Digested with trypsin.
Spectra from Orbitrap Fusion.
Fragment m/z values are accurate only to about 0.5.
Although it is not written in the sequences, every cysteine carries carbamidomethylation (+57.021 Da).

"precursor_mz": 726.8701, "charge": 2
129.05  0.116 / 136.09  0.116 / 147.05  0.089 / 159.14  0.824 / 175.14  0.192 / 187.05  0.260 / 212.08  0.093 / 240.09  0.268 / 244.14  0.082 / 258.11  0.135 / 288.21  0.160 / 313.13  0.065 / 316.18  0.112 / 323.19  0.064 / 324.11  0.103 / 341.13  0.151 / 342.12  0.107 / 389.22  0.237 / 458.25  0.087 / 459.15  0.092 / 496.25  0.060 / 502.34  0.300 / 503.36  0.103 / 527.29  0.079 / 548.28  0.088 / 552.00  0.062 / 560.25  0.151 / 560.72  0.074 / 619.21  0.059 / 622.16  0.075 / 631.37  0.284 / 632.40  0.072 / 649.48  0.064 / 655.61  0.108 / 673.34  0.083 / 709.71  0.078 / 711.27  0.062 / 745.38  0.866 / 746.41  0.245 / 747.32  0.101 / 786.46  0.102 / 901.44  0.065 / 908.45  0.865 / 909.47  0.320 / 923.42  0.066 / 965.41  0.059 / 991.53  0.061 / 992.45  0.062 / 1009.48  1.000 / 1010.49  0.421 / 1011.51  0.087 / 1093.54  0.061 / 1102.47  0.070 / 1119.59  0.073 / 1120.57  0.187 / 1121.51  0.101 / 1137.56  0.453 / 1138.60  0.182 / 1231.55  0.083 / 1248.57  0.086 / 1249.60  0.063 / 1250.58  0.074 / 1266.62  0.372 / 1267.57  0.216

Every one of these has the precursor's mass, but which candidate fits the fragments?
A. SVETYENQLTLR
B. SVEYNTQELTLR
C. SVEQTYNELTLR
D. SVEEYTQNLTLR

The answer is C.

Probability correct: 0.99
Ions assigned:
- y1, 175.14
- y2, 288.21
- y3, 389.22
- y4, 502.34
- y5, 631.37
- y6, 745.38
- y7, 908.45
- y8, 1009.48
- y9, 1137.56
- y10, 1266.62
- b2, 187.05
- b3, 316.18
- y8-H2O, 991.53
- y8-NH3, 992.45
- y8-H2O 2+, 496.25
- y9-H2O, 1119.59
- y9-NH3, 1120.57
- y9-H2O 2+, 560.25
- y10-H2O, 1248.57
- b5-H2O, 527.29
- a2, 159.14
- a8, 923.42
- a11, 1250.58
- Y immonium, 136.09
- y4 13C, 503.36
- y5 13C, 632.40
- y6 13C, 746.41
- y7 13C, 909.47
- y8 13C, 1010.49
- y9-NH3 13C, 1121.51
- y9 13C, 1138.60
- y10 13C, 1267.57